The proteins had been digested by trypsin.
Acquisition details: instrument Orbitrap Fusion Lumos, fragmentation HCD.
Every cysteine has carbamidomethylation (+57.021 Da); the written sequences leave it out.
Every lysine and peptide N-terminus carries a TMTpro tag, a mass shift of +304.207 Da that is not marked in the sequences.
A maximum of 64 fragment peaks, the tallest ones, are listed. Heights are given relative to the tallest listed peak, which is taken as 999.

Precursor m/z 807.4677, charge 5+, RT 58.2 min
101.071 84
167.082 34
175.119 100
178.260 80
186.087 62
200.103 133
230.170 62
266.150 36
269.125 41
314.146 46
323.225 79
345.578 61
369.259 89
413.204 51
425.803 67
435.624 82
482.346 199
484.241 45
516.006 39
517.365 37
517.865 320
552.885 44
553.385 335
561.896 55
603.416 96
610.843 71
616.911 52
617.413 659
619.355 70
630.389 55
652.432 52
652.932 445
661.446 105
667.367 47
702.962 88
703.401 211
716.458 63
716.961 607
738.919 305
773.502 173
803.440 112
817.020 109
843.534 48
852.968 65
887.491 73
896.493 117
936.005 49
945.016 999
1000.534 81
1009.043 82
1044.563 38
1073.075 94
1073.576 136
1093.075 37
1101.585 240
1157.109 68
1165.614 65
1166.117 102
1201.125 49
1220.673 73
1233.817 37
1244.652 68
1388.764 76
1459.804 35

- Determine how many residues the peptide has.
  It has 34 residues.

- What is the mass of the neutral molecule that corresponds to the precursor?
  It comes to 4032.302 Da, via (m/z − 1.00728) × 5.

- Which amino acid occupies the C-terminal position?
  Arginine, written R.

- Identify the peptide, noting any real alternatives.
    KILAAQAQLSAQGGAQPSVEAPAPPRPTATQLTR	0.99

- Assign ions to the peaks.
  101.071 immonium Q, 175.119 y1, 186.087 int QG, 200.103 int AQ, 266.150 int PAP, 314.146 int AQGG, 369.259 b1++, 413.204 int PSVE, 425.803 b2++, 482.346 b3++, 484.241 int PSVEA, 517.865 b4++, 553.385 b5++, 610.843 y11-NH3++, 617.413 b6++, 619.355 y11++, 652.932 b7++, 703.401 y13++, 716.961 b8++, 738.919 y14++, 773.502 b9++, 803.440 y15++, 817.020 b10++, 843.534 b11-H2O++, 852.968 y16++, 887.491 y8, 896.493 y17++, 936.005 y18-H2O++, 945.016 y18++, 1000.534 y30+++, 1009.043 y19++, 1044.563 y20++, 1073.075 y21++, 1073.576 y21++ M+1, 1093.075 y22-NH3++, 1101.585 y22++, 1157.109 y23-NH3++, 1165.614 y23++, 1166.117 y23++ M+1, 1201.125 y24++, 1220.673 y11-NH3, 1233.817 b6, 1244.652 y25++, 1388.764 y13-NH3, 1459.804 y14-NH3

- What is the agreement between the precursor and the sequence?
  m/z calculated: 807.4619. Resulting error: +7.2 ppm.

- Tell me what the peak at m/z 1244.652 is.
  At m/z 1244.652 the ion is y25++, which denotes the last 25 residues (SAQGGAQPSVEAPAPPRPTATQLTR), charge 2+.